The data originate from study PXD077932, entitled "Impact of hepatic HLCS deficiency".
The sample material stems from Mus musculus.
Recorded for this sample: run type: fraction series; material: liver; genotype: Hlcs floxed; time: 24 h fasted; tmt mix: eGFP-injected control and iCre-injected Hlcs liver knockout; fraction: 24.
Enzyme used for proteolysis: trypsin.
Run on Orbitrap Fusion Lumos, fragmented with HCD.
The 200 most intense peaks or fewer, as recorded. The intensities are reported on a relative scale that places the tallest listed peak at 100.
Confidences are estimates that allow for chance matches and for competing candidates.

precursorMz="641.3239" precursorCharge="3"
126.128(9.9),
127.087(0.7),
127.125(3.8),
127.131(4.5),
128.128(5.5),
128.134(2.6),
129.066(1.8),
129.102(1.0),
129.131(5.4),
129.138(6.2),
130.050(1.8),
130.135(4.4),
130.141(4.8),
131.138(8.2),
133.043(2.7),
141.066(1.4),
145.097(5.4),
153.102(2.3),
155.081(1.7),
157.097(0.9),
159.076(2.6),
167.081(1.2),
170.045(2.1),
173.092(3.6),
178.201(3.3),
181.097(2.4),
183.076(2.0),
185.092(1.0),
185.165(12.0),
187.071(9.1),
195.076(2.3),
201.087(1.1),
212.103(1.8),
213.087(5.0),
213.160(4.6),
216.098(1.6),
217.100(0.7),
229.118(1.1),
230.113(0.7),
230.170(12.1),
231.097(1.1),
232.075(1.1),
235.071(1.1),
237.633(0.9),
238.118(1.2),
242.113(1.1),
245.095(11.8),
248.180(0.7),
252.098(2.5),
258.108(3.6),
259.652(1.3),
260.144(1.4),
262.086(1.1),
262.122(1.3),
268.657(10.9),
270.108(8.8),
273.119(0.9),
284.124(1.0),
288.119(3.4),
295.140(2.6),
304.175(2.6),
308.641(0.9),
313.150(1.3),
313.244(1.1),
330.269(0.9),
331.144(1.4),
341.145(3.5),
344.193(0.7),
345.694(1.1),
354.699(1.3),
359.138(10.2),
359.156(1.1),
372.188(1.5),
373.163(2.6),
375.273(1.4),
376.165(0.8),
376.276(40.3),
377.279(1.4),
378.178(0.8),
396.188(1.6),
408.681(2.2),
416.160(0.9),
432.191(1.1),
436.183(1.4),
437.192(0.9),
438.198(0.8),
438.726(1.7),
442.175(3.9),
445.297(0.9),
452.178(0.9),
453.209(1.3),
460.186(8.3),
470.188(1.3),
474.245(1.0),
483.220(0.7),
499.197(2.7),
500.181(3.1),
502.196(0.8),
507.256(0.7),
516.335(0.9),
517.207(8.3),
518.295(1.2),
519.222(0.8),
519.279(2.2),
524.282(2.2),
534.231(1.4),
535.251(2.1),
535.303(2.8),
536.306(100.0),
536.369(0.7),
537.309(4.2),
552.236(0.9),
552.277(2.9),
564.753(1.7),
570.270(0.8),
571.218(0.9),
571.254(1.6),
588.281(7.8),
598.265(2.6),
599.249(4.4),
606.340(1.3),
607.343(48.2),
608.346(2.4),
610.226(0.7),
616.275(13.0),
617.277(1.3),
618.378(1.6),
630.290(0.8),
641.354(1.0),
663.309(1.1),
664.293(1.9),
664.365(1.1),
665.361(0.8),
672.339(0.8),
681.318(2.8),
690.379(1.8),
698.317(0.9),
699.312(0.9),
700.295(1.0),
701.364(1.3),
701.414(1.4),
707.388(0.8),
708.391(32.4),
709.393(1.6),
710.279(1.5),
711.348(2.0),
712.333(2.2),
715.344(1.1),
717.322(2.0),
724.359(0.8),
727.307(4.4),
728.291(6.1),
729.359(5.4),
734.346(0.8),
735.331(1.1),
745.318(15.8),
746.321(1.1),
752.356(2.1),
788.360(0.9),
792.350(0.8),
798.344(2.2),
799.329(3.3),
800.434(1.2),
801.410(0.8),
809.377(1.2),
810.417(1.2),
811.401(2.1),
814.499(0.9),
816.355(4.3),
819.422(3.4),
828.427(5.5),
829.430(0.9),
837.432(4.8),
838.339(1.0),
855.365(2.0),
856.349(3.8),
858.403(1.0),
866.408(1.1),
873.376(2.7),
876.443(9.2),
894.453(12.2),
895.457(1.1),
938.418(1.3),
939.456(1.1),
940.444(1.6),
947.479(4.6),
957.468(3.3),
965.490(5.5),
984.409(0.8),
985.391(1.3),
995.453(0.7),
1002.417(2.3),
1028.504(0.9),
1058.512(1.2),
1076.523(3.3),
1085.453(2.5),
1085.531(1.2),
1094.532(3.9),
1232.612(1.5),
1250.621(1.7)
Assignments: y1 376.276, y2 536.306, y2(2+) 268.657, y3 607.343, y3(2+) 304.175, y4 708.391, y4(2+) 354.699, y5 837.432, y6 894.453, y7 965.490, y8 1094.532, y10 1250.621, b2 213.160, b6 672.339, b7 729.359, b8 828.427, b9 957.468, b10 1028.504, b11 1085.531, y2-H2O 518.295, y2-NH3 519.279, y2-NH3(2+) 260.144, y4-H2O 690.379, y4-H2O(2+) 345.694, y5-H2O 819.422, y6-H2O 876.443, y6-H2O(2+) 438.726, y7-H2O 947.479, y7-H2O(2+) 474.245, y8-H2O 1076.523, y10-H2O 1232.612, y12-H2O(2+) 724.359, b7-CH4SO 665.361, b7-H2O 711.348, b7-NH3 712.333, b8-H2O 810.417, b8-NH3 811.401, b9-H2O 939.456, b9-NH3 940.444, a2 185.165, a7 701.364, a8 800.434, internal AG 129.066, internal GV-CO 129.102, internal TG-H2O 141.066, internal TA-CO 145.097, internal TA-H2O 155.081, internal GV 157.097, internal TG 159.076, internal TA 173.092, internal EA-H2O 183.076, internal GE 187.071, internal EA 201.087, internal ET-H2O 213.087, internal NT 216.098, internal PM[+15.9949]-CO 217.100, internal VE 229.118, internal ET 231.097, internal AC[+57.0215] 232.075, internal PM[+15.9949] 245.095, internal EAG 258.108, internal M[+15.9949]N 262.086, internal GET-H2O 270.108, internal NTG 273.119, internal GET 288.119, internal PM[+15.9949]N 359.138, internal AGET 359.156, internal NTGV 372.188, internal PM[+15.9949]NT 460.186, internal PM[+15.9949]NTG 517.207, internal PM[+15.9949]NTGV 616.275, imm(C(cam)) 133.043, tag ion 230.170, reporter ion 126.128, reporter ion 127.125, reporter ion 127.131, reporter ion 128.128, reporter ion 128.134, reporter ion 129.131, reporter ion 129.138, reporter ion 130.135, reporter ion 130.141, reporter ion 131.138, y1 iso1 377.279, y2 iso1 537.309, y3 iso1 608.346, internal PM[+15.9949]NTGV iso1 617.277, y4 iso1 709.393, b8 iso1 829.430, y6 iso1 895.457
Sequences that fit: {"VLPM[+15.9949]NTGVEAGETAC[+57.0215]K[+229.1629]": "95%"}
PTMs: oxidation on M4, carbamidomethylation on C15 and a TMT 6/10/11-plex tag on K16
Calculated monoisotopic mass: 1920.9488 Da
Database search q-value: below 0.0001
Protein: Ornithine aminotransferase, mitochondrial (Oat, P29758)
Taxon: Mus musculus
Residues the ladder does not order: V1-L2, P3-T6